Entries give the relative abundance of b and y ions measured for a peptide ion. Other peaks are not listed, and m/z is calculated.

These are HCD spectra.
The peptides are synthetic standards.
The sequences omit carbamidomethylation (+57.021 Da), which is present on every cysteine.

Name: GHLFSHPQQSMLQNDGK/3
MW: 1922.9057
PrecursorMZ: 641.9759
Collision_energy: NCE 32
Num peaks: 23
147.1128 8 y1
195.0876 100 b2
204.1343 29 y2
308.1717 24 b3
319.1612 9 y3
433.2041 17 y4
452.7249 4 b8^2+
455.2401 4 b4
516.7542 5 b9^2+
542.2722 6 b5
560.2701 10 b10^2+
561.2627 10 y5
623.2982 16 y11^2+
674.3468 14 y6
679.3311 11 b6
691.8277 3 y12^2+
805.3873 11 y7
808.8779 7 y14^2+
865.4200 11 y15^2+
892.4193 17 y8
1020.4778 10 y9
1245.5892 15 y11
1250.5735 2 b11

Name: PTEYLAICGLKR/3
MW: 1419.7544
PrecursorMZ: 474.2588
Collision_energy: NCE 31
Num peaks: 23
175.1190 22 y1
199.1077 19 b2
237.1634 3 y4^2+
303.2139 7 y2
317.1787 28 y5^2+
328.1503 15 b3
373.7207 15 y6^2+
409.2393 23 y7^2+
416.2980 4 y3
465.7813 25 y8^2+
473.3195 51 y4
491.2137 23 b4
547.3130 32 y9^2+
604.2977 18 b5
611.8343 29 y10^2+
633.3501 100 y5
662.3581 43 y11^2+
675.3348 31 b6
746.4341 36 y6
788.4189 3 b7
817.4713 48 y7
930.5554 17 y8
1093.6187 8 y9

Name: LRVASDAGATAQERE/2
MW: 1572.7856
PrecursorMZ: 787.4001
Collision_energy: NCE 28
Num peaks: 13
148.0604 4 y1
270.1924 8 b2
304.1616 14 y2
369.2609 4 b3
642.3569 100 b6
713.8735 22 b14^2+
861.4061 8 y8
932.4432 93 y9
1013.5374 9 b11
1134.5022 8 y11
1205.5393 5 y12
1270.6385 14 b13
1304.6077 20 y13